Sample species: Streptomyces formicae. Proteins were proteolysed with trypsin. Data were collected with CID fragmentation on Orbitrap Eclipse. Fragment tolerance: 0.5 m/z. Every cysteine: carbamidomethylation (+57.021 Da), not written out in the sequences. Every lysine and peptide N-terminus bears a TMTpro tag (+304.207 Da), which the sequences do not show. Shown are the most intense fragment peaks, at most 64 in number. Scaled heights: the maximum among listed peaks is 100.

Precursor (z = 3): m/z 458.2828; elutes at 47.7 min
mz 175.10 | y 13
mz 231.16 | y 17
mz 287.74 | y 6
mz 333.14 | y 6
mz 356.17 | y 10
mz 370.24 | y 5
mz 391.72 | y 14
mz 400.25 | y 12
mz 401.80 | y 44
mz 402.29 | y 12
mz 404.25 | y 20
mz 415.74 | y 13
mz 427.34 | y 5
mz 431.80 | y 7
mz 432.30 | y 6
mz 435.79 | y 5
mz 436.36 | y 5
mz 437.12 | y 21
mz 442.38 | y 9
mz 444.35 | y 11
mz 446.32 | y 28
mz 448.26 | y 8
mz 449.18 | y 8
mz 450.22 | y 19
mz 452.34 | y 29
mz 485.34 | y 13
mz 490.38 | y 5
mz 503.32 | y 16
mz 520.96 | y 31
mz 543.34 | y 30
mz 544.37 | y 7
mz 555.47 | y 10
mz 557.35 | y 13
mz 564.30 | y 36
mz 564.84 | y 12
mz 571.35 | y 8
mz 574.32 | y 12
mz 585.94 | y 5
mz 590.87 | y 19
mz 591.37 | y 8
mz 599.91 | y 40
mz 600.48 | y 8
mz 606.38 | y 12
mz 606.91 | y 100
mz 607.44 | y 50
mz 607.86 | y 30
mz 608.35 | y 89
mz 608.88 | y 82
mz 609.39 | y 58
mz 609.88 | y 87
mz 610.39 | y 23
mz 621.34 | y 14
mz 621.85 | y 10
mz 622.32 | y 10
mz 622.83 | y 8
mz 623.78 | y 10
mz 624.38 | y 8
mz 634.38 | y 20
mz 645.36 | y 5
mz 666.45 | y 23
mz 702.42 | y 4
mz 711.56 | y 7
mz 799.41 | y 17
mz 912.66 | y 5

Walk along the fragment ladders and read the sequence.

Precursor at m/z 458.2828 and 3+, hence neutral mass 1371.827 Da.

y series | from C-terminus | start H2O + H+ (19.018):
y1 175.10: +156.08 = R
y3 333.14: +158.04 = a gap that could be A + S, or G + T
y4 404.25: +71.11 = A
y5 503.32: +99.07 = V
y7 645.36: +142.04 = a gap consistent with A + A
y8 702.42: +57.06 = G
y10 912.66: +210.24 = a gap that could be L/I + P
Gap between the last y ion and the whole peptide (MH+): 460.17 = R with the terminal +304.21

Partial sequence: R[210.24]G[142.04]VA[158.04]R.

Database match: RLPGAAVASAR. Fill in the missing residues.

210.24 = LP (calculated 210.137)
142.04 = AA (calculated 142.074)
158.04 = SA (calculated 158.069)
The peptide's calculated mass is 1371.827 Da.

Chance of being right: 99%
Annotation: b10 2+ (599.91), b9 2+ (564.30), b8 2+ (520.96), precursor-H2O 3+ (452.34), y4 (404.25), b10-H2O 2+ (590.87), b1 2+ (231.16), y9 or b5 (799.41), y5 (503.32), y1 (175.10), b7 2+ (485.34), b2-NH3 or y6-NH3 (557.35), y6 or b2 (574.32), y9 2+ or b5 2+ (400.25), b9-H2O 2+ (555.47), b4-NH3 (711.56), y3 (333.14), y7 (645.36), y10 (912.66), b6 2+ (435.79), y8 (702.42)